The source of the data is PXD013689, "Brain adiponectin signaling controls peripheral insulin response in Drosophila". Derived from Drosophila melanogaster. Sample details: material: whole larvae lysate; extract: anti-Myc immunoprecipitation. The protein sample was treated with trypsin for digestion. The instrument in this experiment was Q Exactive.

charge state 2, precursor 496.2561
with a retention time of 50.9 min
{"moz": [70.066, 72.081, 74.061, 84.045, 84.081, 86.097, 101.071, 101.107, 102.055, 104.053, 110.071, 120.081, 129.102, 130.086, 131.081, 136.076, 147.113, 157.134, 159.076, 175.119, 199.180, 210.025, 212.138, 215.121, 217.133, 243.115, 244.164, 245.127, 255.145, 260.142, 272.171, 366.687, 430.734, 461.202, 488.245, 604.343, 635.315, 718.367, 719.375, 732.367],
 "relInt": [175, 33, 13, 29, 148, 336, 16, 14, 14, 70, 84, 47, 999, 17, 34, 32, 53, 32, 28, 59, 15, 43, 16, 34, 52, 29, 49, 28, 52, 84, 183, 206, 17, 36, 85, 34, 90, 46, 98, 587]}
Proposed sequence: MKPFSEPR
Estimated confidence: 99%
Also possible: n/a
Modified residues: none | Chemical formula: C44H70N12O12S | Calculated mass: 990.4957 Da | Mass error: +2.0 ppm | Bond coverage: 6 of 7 | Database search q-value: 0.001 | Protein match: Spectrin alpha chain (alpha-Spec, P13395) | Protein positions: 2387-2394 | Protein's organism: Drosophila melanogaster | Measured neutral mass: 990.498 Da | Order not fixed by the main ion series: S5-E6
Ion assignments:
* 175.119 = y_1
* 272.171 = y_2
* 488.245 = y_4
* 635.315 = y_5
* 732.367 = y_6
* 366.687 = y_6 2+
* 430.734 = y_7 2+
* 260.142 = b_2
* 255.145 = y_2-NH3
* 243.115 = b_2-NH3
* 217.133 = internal PF-CO
* 245.127 = internal PF
* 461.202 = internal PFSE
* 70.066 = immonium P
* 84.045 = immonium E-H2O
* 84.081 = immonium K-NH3
* 101.107 = immonium K
* 102.055 = immonium E
* 104.053 = immonium M
* 120.081 = immonium F